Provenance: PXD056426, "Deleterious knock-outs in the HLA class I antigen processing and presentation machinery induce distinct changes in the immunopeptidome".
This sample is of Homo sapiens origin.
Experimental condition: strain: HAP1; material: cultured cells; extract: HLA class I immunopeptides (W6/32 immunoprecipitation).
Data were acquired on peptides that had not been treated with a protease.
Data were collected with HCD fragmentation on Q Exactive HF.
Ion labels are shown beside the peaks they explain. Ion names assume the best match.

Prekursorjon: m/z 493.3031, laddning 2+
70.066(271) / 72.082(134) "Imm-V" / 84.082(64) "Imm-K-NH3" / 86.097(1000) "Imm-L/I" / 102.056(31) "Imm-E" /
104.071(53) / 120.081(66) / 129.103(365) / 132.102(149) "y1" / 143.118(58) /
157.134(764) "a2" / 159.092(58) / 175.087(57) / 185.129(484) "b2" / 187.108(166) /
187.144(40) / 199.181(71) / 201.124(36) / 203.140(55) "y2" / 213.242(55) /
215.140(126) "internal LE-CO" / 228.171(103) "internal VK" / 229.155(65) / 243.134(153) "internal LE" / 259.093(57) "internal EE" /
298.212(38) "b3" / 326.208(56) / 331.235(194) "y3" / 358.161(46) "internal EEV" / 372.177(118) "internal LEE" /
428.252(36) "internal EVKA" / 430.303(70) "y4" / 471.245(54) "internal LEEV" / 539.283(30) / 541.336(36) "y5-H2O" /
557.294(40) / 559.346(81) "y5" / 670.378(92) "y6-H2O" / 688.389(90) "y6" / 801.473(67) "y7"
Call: ALLEEVKAL
How sure: confident
Modifications: none | Chemical formula: C45H80N10O14 | Theoretical neutral mass: 984.5855 Da | Precursor mass error: +6.2 ppm | Bond coverage: 7 of 8 | Protein's organism: Homo sapiens | Measured neutral mass: 984.592 Da | Order not fixed by the main ion series: A1-L2